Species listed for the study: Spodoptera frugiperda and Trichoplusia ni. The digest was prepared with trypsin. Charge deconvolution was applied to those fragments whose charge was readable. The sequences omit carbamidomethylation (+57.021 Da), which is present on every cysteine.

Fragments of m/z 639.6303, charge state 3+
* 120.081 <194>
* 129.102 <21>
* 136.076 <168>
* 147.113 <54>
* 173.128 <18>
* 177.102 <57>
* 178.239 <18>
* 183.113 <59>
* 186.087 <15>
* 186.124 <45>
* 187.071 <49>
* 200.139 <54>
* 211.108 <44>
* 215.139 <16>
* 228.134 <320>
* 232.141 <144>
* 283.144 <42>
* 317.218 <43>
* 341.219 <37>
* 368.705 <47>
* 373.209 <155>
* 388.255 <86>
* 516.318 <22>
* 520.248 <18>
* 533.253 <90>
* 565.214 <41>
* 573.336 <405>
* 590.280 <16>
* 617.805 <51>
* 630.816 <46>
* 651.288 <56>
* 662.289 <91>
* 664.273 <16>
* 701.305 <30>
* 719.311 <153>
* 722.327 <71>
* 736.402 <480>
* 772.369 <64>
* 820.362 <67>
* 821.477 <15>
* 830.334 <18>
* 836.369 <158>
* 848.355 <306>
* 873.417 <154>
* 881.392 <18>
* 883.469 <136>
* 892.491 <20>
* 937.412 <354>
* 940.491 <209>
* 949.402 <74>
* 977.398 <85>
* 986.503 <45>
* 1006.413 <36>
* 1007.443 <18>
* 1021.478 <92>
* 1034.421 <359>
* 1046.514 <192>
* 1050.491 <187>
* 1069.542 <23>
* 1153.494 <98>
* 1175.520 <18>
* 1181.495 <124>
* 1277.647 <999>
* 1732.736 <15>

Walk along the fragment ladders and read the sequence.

Charge 3+ and m/z 639.6303 put the neutral mass of the precursor at 1915.869 Da.

In the y series, reading runs from the C-terminus and begins at water plus a proton (19.018):
y1 147.113: +128.095 = K
y3 317.218: +170.105 = a gap, perhaps A + V, or G + L/I
y4 388.255: +71.037 = A
y5 516.318: +128.063 = Q
y6 573.336: +57.018 = G
y7 736.402: +163.066 = Y
y8 883.469: +147.067 = F
y9 940.491: +57.022 = G
y10 1069.542: +129.051 = E
Gap from the last y ion to MH+: 847.33 = an open gap

The b series is read from the N-terminus and starts from a proton (1.007):
b(n) 533.253: +532.246 = an open gap
b(n) 662.289: +129.036 = E
b(n) 719.311: +57.022 = G
b(n) 848.355: +129.044 = E
b(n) 977.398: +129.043 = E
b(n) 1034.421: +57.023 = G
b(n) 1181.495: +147.074 = F

Together the steps give (532.246 Da)EGEEGFYGQA(170.105 Da)K, with each open stretch written as its mass.

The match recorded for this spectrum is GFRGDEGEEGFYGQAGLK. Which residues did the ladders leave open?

532.246: GFRGD, 532.239 by calculation
170.105: GL, 170.106 by calculation
The whole peptide comes to 1915.870 Da, against 1915.869 measured.

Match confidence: 0.99
Explained peaks: 736.402 -> y7 | 573.336 -> y6 | 1034.421 -> b10 | 848.355 -> b8 | 940.491 -> y9 | 120.081 -> imm F | 136.076 -> imm Y | 719.311 -> b7 | 883.469 -> y8 | 1181.495 -> b11 | 1153.494 -> a11 | 662.289 -> b6 | 533.253 -> b5 | 388.255 -> y4 | 977.398 -> b9 | 949.402 -> a9 | 820.362 -> a8 | 177.102 -> a2 | 147.113 -> y1 | 187.071 -> int. EG | 368.705 -> y7²⁺ | 317.218 -> y3 | 701.305 -> b7-H2O | 1069.542 -> y10 | 516.318 -> y5 | 129.102 -> y1-H2O | 830.334 -> b8-H2O | 664.273 -> b12-NH3²⁺ | 186.087 -> int. GQ